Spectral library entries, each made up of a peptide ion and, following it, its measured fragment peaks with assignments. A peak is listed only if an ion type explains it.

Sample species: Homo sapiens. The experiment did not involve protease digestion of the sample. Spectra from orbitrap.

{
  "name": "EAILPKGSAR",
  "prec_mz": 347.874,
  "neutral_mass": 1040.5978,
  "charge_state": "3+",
  "data": [[84.0450, 4, "imm. E-H2O"], [84.0814, 5, "imm. K-NH3"], [86.0971, 61, "imm. L/I"], [102.0556, 3, "a1"], [157.1339, 2, "AI-CO internal"], [173.0932, 3, "a2"], [175.1192, 4, "y1"], [183.0769, 4, "b2-H2O"], [183.1500, 2, "LP-CO internal"], [185.1290, 2, "AI internal"], [199.1808, 6, "IL-CO internal"], [211.1448, 1, "LP internal"], [226.1557, 5, "PK internal"], [227.1761, 1, "IL internal"], [251.1443, 2, "y5-NH3^2"], [296.1619, 2, "b3-H2O"], [333.1888, 1, "y3"], [390.2101, 28, "y4"], [421.2692, 1, "y8^2"], [518.3060, 28, "y5"], [597.3477, 2, "y6-H2O"], [615.3581, 100, "y6"], [728.4437, 24, "y7"]]
}
Estimated confidence: 0.98

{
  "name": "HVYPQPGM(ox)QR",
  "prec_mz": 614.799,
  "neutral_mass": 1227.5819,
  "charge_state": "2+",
  "data": [[110.0716, 43, "imm. H"], [136.0765, 1, "imm. Y"], [175.1197, 4, "y1"], [209.1398, 78, "a2"], [226.1191, 3, "PQ internal"], [237.1351, 68, "b2"], [303.1777, 1, "y2"], [382.1888, 65, "b3-H2O"], [389.1797, 1, "YPQ internal"], [400.1995, 25, "b3"], [415.2086, 4, "y7^2"], [540.2874, 7, "y5-CH4SO"], [587.2645, 1, "y5-NH3"], [604.2838, 13, "y5"], [625.3082, 1, "b5"], [732.3514, 2, "y6"], [765.3996, 63, "y7-CH4SO"], [829.3997, 75, "y7"], [928.4626, 100, "y8-CH4SO"], [992.4618, 69, "y8"], [1091.5320, 10, "y9"], [1228.5928, 25, "p"]]
}
Estimated confidence: 0.99

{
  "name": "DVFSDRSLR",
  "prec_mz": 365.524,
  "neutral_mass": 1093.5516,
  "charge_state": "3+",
  "data": [[86.0971, 12, "imm. L/I"], [88.0402, 2, "a1"], [112.0874, 1, "imm. R-NH3"], [120.0811, 19, "imm. F"], [175.1195, 6, "y1"], [187.1082, 41, "a2"], [215.1031, 4, "b2"], [288.2040, 2, "y2"], [323.6861, 1, "y5^2"], [375.2347, 2, "y3"], [514.3102, 1, "y4-NH3"], [531.3360, 10, "y4"], [629.3377, 3, "y5-NH3"], [716.3702, 7, "y6-NH3"], [880.4643, 100, "y7"], [979.5305, 3, "y8"]]
}
Estimated confidence: 0.99

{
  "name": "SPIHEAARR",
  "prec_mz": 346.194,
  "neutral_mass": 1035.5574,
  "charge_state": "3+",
  "data": [[84.0453, 10, "imm. E-H2O"], [86.0972, 23, "imm. L/I"], [110.0716, 21, "imm. H"], [112.0874, 9, "imm. R-NH3"], [158.0927, 9, "y1-NH3"], [175.1194, 64, "y1"], [185.0915, 20, "b2"], [361.6890, 13, "y6-NH3^2"], [473.2958, 6, "y4"], [475.2699, 7, "y8^2"], [739.3962, 100, "y6"], [852.4827, 77, "y7"], [949.5372, 38, "y8"]]
}
Estimated confidence: 0.95

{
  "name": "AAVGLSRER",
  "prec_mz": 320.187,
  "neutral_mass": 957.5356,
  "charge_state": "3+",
  "data": [[72.0816, 36, "imm. V"], [84.0451, 5, "imm. E-H2O"], [86.0972, 15, "imm. L/I"], [112.0875, 5, "imm. R-NH3"], [115.0870, 28, "a2"], [129.1026, 5, "VG-CO internal"], [143.0818, 14, "b2"], [143.1184, 15, "AV-CO internal"], [157.0974, 3, "VG internal"], [171.1131, 3, "AV internal"], [175.1197, 14, "y1"], [304.1664, 3, "y2"], [330.6943, 3, "y5^2"], [530.2677, 8, "y4-NH3"], [700.3746, 17, "y6-NH3"], [717.4041, 62, "y6"], [798.4622, 4, "y7-H2O"], [816.4697, 100, "y7"], [887.5067, 48, "y8"]]
}
Estimated confidence: 0.95